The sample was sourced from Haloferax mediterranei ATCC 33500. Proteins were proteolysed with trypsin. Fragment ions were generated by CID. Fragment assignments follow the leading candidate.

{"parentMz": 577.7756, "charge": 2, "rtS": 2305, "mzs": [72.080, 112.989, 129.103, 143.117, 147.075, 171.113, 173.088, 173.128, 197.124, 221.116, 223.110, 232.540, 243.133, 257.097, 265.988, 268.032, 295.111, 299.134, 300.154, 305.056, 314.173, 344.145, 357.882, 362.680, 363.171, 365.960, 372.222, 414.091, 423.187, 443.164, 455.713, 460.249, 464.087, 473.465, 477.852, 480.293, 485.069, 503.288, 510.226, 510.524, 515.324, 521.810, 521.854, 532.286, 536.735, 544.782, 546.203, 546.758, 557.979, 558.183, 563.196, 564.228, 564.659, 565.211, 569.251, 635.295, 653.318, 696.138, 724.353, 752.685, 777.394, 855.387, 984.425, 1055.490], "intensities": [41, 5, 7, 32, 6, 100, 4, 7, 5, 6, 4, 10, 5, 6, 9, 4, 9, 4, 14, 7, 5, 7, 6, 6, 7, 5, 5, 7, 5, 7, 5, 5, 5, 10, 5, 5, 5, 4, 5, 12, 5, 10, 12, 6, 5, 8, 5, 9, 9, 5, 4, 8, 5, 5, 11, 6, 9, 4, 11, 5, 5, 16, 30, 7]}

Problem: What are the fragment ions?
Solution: imm. V = 72.080; y1-H2O = 129.103; a2 = 143.117; b2 = 171.113; b3 = 300.154; int. EDV = 344.145; y6(2+) = 362.680; precursor-NH3(2+) = 569.251; y5-H2O = 635.295; y5 = 653.318; y6 = 724.353; y7 = 855.387; y8 = 984.425; y9 = 1055.490

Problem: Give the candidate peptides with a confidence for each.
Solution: VAEMAEDVYK [99%]

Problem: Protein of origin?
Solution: Uncharacterized protein (HFX_1505, I3R4Q2), residues 13 to 22.